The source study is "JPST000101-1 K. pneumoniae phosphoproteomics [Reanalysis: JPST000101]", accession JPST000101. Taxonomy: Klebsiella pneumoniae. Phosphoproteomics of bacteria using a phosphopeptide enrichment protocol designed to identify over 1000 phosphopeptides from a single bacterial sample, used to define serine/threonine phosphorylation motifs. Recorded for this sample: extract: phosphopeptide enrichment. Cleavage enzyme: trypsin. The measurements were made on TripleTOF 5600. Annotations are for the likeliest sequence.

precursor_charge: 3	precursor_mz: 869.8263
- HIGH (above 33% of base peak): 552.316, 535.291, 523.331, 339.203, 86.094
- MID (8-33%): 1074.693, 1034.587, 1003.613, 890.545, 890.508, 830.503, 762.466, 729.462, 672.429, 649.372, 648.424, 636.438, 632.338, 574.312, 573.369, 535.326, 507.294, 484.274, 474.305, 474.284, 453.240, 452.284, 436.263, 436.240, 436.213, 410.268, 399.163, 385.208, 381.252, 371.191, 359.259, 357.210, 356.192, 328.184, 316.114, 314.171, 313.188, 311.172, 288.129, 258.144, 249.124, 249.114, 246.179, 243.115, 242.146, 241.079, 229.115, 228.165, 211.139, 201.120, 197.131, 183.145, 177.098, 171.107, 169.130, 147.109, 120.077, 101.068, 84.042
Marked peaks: 246.18 y2 +VK, 359.26 y3 +L, 474.28 y4 +D, 573.37 y5 +V, 672.43 y6 +V, 729.46 y7 +G, 830.50 y8 +T, 1034.59 y10 +GF, 242.15 b3 +LGA, 356.19 b4 +N, 453.24 b5 +P, 552.32 b6 +V, 649.37 b7 +P, 762.47 b8 +L, 890.51 b9 +Q, 1003.61 b10 +L, 436.21 b5-NH3, 535.29 b6-NH3, 632.34 b7-NH3, 258.14 internal TGV, 311.17 internal NPV, 313.19 internal QLA, 314.17 internal VVD, 316.11 internal EEG, 328.18 internal VDL, 339.20 internal PLQ, 371.19 internal IGAE, 452.28 internal PLQL, 535.33 internal PVPLQ, 86.09 imm L/I
Shortlist:
1. LGANPVPLQLAIGAEEGFTGVVDLVK [confident]
Chemical formula: C119H195N29O36
Mass error: +9.6 ppm
Intensity explained: 56%
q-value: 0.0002
Neutral mass: 2606.457 Da
Residues whose order the peaks leave open: L1-A3, A11-E16, G17-F18, V25-K26